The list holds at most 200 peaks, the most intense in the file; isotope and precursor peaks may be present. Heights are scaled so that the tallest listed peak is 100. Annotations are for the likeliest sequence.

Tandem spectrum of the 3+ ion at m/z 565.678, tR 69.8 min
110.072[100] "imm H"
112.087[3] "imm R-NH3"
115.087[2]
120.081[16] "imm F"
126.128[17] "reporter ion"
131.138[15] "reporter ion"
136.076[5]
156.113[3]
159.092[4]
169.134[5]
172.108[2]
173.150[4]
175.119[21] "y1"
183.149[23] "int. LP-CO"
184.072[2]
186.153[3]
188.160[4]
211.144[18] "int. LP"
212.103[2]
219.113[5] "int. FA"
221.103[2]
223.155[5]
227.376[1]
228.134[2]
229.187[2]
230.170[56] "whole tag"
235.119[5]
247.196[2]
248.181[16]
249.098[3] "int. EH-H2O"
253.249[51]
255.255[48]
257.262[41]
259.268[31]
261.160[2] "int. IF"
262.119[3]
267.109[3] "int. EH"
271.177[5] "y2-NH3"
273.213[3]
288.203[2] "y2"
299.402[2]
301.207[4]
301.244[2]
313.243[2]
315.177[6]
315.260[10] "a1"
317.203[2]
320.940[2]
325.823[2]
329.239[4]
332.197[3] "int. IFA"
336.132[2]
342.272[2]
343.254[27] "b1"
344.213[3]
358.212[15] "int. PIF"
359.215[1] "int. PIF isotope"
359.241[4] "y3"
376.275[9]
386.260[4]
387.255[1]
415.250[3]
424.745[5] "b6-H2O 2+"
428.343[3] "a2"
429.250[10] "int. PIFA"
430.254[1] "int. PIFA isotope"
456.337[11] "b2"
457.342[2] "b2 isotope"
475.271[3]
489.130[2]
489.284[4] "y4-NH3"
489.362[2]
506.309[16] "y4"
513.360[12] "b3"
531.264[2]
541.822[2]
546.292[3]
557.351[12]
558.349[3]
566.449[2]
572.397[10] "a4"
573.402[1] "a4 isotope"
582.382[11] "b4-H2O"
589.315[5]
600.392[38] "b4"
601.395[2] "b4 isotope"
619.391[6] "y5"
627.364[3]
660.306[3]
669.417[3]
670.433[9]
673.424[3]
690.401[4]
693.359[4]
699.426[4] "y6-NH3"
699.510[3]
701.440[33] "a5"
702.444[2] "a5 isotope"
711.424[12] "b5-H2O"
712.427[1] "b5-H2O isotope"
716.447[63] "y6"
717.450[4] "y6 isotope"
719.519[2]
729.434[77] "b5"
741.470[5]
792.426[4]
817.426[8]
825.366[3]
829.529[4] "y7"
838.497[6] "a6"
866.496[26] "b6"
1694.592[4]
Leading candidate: [TMT6plex]-ILGSEHLPIFALR [firm]
Modified residues: a TMT 6/10/11-plex tag on the N-terminus
Intensity explained: 65%
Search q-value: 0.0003

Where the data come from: The material is from Lathyrus oleraceus subsp. oleraceus. Experimental condition: material: seed protein isolate. Proteins were subjected to digestion with trypsin. Acquired on Q Exactive.